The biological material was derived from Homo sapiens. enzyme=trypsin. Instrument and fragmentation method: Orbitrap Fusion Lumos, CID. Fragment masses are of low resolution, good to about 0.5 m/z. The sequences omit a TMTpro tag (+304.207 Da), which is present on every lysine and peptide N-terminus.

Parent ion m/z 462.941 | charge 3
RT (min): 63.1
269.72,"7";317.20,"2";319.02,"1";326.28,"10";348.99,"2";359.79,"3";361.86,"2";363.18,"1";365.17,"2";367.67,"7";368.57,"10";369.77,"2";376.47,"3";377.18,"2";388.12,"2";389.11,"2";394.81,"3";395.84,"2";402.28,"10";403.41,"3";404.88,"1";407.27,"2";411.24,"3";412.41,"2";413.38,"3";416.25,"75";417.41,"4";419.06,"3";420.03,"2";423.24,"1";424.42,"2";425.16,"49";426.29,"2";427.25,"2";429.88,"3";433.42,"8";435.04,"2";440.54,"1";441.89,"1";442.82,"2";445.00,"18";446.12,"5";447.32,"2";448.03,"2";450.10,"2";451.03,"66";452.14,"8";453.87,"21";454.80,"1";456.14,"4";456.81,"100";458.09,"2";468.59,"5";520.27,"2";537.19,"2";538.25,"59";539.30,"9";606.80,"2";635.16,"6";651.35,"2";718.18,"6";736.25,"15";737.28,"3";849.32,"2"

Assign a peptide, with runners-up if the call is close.
NTDTLSK
Chance of being right: 0.98

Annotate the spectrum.
326.28 → y3²⁺
368.57 → b4²⁺
416.25 → b5-H2O²⁺
419.06 → b1
425.16 → b5²⁺
451.03 → y1
452.14 → y1+i
456.81 → prec-H2O³⁺
468.59 → b6²⁺
538.25 → y2
539.30 → y2+i
635.16 → b3
736.25 → b4
737.28 → b4+i